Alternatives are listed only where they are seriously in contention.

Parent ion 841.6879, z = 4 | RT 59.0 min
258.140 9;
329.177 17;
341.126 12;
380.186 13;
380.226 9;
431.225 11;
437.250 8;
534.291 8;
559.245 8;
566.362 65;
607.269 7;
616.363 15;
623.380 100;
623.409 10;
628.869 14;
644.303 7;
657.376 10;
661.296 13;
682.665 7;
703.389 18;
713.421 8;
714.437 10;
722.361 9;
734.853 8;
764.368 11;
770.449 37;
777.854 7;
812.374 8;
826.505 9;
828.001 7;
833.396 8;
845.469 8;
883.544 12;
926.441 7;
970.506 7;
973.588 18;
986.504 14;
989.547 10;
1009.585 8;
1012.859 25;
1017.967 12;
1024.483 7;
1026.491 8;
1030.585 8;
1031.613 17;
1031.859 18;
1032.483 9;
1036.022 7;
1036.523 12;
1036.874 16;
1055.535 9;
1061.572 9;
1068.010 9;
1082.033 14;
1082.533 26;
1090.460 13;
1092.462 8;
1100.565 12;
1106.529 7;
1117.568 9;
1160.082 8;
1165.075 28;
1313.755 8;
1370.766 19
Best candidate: (+57.02)-TVAPSTC(+57.02)SKPTC(+57.02)PPPELLGGPSVFIFPPKPK (0.35)
Fragment matches:
566.362	y5
713.421	y6
826.505	y7
973.588	y8
628.869	y11²⁺
1313.755	y12
657.376	y12²⁺
1370.766	y13
258.140	b2
329.177	b3

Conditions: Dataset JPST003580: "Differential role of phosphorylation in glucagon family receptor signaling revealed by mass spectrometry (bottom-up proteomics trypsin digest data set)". This one is from Homo sapiens. The sample: strain: FreeStyle 293-F; material: cells; treatment: GIP (1-42); dose: 1 µM; time: 10 min. Enzyme: trypsin.